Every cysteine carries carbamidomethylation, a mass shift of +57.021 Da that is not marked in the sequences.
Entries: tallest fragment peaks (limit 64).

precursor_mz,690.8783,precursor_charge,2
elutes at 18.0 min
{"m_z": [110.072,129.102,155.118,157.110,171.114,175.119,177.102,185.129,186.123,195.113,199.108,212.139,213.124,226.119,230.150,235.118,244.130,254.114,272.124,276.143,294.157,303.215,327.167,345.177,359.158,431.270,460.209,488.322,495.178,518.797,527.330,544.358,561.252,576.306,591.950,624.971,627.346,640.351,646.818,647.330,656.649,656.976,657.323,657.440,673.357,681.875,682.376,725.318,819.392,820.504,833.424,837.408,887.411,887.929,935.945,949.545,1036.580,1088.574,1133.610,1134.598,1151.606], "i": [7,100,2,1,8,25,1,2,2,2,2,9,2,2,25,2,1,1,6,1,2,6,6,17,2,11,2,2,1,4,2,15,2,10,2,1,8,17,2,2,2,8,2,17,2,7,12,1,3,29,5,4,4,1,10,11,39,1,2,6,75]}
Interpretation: TKDSEYLLQKR
Conf.: 0.99
Modified residues: none
Theoretical neutral mass: 1379.7409 Da
Matched intensity: 61%
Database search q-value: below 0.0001
Species: Frankia alni
Order taken from the database: none
Peak identities: y1-H2O (157.110), y1 (175.119), b2-H2O (212.139), b2-NH3 (213.124), b2 (230.150), int(KD) (244.130), b5-H2O 2+ (272.124), y2 (303.215), b3-H2O (327.167), b3 (345.177), y3 (431.270), y8 2+ (518.797), y4-NH3 (527.330), y4 (544.358), b5 (561.252), y9 2+ (576.306), y10 2+ (640.351), y5 (657.440), precursor-H2O 2+ (681.875), b7-H2O (819.392), y6 (820.504), y7 (949.545), y8 (1036.580), y9 (1151.606)

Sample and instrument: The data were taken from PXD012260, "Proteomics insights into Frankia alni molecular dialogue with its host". Organism: Frankia alni ACN14a. Sample details: strain: ACN14a. The peptides result from digestion with trypsin. These spectra were measured on Q Exactive.